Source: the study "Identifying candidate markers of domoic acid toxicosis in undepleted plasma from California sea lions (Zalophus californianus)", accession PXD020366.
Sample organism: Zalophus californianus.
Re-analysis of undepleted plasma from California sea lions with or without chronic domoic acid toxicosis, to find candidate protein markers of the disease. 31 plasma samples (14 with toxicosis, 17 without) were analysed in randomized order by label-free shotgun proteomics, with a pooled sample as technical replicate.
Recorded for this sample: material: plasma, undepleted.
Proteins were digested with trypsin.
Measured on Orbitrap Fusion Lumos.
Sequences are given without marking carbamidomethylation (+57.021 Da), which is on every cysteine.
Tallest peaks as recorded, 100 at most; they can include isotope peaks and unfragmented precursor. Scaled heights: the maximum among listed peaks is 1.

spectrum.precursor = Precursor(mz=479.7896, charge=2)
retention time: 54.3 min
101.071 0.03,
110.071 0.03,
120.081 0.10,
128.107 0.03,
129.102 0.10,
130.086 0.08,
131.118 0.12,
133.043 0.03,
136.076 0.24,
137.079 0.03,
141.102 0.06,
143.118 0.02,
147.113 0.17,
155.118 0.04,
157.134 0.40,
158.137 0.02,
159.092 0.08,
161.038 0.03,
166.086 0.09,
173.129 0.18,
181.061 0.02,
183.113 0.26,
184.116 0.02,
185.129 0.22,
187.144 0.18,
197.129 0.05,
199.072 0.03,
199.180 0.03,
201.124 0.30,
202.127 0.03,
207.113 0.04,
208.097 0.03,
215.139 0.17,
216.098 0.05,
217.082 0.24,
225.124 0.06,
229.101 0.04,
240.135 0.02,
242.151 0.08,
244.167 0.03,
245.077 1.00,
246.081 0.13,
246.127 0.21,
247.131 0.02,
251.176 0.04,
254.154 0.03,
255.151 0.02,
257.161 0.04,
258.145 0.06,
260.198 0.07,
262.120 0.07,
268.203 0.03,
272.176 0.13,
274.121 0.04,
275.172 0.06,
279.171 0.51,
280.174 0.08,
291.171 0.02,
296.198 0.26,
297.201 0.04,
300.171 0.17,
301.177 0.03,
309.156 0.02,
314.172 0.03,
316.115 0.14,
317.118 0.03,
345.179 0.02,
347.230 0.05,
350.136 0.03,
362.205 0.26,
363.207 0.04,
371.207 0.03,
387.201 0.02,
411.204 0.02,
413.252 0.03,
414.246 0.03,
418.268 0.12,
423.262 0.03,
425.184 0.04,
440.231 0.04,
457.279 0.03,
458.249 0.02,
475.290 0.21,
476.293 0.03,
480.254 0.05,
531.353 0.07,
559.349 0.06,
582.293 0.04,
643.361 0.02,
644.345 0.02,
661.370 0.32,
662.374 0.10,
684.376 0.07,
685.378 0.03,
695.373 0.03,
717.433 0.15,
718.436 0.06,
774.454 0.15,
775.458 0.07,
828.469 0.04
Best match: ALIWLSQK [confident]
Modifications: none
Chemical formula: C46H75N11O11
Precursor error: -0.1 ppm
Share of listed intensity explained: 27%
Cleavages seen: 6 of 7
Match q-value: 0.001
Neutral mass: 957.565 Da
Cleavage: one end was not made by the enzyme
Residues whose order the peaks leave open: A1-L2
Peak labels:
147.113  y1
275.172  y2
362.205  y3
475.290  y4
661.370  y5
774.454  y6
185.129  b2
129.102  y1-H2O
130.086  y1-NH3
257.161  y2-H2O
258.145  y2-NH3
345.179  y3-NH3
457.279  y4-H2O
643.361  y5-H2O
644.345  y5-NH3
157.134  a2
387.201  int. WLS
101.071  imm(Q)
159.092  imm(W)
158.137  a2 M+1
363.207  y3 M+1
476.293  y4 M+1
662.374  y5 M+1
775.458  y6 M+1